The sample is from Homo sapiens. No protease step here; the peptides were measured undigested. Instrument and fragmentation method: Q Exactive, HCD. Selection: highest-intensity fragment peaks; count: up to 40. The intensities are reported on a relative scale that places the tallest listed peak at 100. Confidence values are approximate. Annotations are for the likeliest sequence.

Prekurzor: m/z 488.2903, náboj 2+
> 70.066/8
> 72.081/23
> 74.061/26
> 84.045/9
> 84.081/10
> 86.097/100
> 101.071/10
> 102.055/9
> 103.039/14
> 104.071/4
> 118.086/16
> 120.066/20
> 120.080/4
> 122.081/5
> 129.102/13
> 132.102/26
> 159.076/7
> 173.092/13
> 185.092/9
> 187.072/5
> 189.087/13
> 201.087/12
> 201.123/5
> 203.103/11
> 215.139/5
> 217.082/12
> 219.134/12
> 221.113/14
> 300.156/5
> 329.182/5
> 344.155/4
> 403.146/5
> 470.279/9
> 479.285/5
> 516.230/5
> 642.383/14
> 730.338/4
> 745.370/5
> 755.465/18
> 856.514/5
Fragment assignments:
imm(T): 74.061
imm(E-H2O): 84.045
imm(K-NH3): 84.081
imm(L/I): 86.097
y1-H2O: 102.055
y1: 120.066
y2-H2O: 203.103
y2: 221.113
precursor-H2O^2+: 479.285
b6: 642.383
b7: 755.465
b8: 856.514
First choice: KELTGLLTT (probable, 85%)
Chemical formula: C43H78N10O15; Calculated mass: 974.5648 Da; Precursor mass error: +1.3 ppm; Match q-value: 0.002; From protein: KAT8 regulatory NSL complex subunit 3 (KANSL3, Q9P2N6); Taxon: Homo sapiens